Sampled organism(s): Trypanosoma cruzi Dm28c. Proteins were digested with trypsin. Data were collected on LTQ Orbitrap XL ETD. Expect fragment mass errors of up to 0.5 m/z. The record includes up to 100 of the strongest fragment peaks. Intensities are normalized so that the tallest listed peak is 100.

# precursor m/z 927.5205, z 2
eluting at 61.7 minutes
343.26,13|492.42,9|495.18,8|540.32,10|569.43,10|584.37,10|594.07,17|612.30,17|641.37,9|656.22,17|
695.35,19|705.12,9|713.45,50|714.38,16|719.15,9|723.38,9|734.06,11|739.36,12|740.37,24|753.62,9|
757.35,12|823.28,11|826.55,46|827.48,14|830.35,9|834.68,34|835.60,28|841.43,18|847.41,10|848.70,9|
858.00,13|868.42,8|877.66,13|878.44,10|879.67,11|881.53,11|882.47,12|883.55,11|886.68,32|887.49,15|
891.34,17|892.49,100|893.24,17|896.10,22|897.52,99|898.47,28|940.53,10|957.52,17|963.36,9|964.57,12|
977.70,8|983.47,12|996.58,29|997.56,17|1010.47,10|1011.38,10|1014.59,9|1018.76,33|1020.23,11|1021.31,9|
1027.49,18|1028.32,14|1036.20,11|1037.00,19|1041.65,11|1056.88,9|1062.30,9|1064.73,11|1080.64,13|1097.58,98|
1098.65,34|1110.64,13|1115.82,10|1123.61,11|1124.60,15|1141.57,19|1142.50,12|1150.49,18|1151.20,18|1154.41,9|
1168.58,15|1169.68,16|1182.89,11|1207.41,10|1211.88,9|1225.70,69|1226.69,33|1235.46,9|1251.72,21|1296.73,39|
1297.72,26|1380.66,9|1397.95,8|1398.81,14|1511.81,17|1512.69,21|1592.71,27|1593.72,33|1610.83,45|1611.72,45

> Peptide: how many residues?
19 residues.

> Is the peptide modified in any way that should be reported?
None.

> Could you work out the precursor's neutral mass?
Subtract 1.00728 from the m/z and multiply the result by 2: 1853.026 Da.

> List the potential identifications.
VQDNTAGATVALGSILVPK (prob. 0.99)

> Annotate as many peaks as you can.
{"y5+": 569.43, "y7+": 713.45, "y8+": 826.55, "y9+": 897.52, "y10+": 996.58, "y11+": 1097.58, "y12+": 1168.58, "y13+": 1225.70, "y14+": 1296.73, "b8+": 757.35, "b10+": 957.52, "b12+": 1141.57, "b15+": 1398.81, "b17+": 1610.83, "y7-H2O+": 695.35, "y11-NH3+": 1080.64, "b6-NH3+": 612.30, "b8-H2O+": 739.36, "b11-H2O+": 1010.47, "b11-NH3+": 1011.38, "b12-H2O+": 1123.61, "b15-H2O+": 1380.66, "b17-H2O+": 1592.71, "y3+ or b3+": 343.26, "y16+ or b16+": 1511.81, "y7+ iso1": 714.38, "y8+ iso1": 827.48, "y9+ iso1": 898.47, "y10+ iso1": 997.56, "y11+ iso1": 1098.65, "b12+ iso1": 1142.50, "y13+ iso1": 1226.69, "y14+ iso1": 1297.72, "b17+ iso1": 1611.72}

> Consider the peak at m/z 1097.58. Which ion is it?
Ion y11+ is the peak at m/z 1097.58: the last 11 residues (TVALGSILVPK), charge 1+.

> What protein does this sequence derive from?
Spliceosome-associated protein (TCDM_08475, V5B7R6), residues 413 to 431.